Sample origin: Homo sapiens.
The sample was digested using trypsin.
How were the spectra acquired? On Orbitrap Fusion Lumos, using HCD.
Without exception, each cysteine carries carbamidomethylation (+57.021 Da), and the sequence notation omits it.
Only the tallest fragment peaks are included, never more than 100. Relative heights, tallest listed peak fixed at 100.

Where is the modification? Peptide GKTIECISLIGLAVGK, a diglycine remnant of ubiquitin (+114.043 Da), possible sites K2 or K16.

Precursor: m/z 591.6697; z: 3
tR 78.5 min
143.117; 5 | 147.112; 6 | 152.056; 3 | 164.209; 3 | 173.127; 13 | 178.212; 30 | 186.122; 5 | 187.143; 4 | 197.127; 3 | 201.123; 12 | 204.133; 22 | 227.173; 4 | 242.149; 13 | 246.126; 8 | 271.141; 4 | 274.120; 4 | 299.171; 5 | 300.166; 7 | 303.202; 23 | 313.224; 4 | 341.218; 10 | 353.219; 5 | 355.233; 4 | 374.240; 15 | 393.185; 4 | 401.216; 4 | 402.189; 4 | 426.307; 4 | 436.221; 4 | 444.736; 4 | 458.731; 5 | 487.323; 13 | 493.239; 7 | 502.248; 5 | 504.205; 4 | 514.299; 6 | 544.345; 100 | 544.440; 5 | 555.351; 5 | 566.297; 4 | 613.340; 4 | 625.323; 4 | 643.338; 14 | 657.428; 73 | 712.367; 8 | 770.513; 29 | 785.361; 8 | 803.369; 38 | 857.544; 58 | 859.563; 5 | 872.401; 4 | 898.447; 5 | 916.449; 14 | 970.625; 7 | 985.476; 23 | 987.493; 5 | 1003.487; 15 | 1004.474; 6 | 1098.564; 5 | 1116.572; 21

The position is K2, as in GK(+114.04)TIECISLIGLAVGK. It is K2, and not K16, that fits y6 at 544.345, y7 at 657.428 and y9 at 857.544.

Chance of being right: 0.99
Peak identities: y1 at 147.112, y2 at 204.133, y3 at 303.202, y4 at 374.240, y5 at 487.323, y6 at 544.345, y7 at 657.428, y8 at 770.513, y9 at 857.544, y10 at 970.625, b2 at 300.166, b3 at 401.216, b4 at 514.299, b5 at 643.338, b6 at 803.369, b6++ at 402.189, b7 at 916.449, b7++ at 458.731, b8 at 1003.487, b8++ at 502.248, b9 at 1116.572, y2-H2O at 186.122, b5-H2O at 625.323, b6-H2O at 785.361, b6-H2O++ at 393.185, b7-H2O at 898.447, b8-H2O at 985.476, b8-H2O++ at 493.239, b9-H2O at 1098.564, int(IS-CO) at 173.127, int(IS) at 201.123, int(LI) at 227.173, int(GLA) at 242.149, int(CI-CO) at 246.126, int(CI) at 274.120, int(GLAV) at 341.218, int(IGLA) at 355.233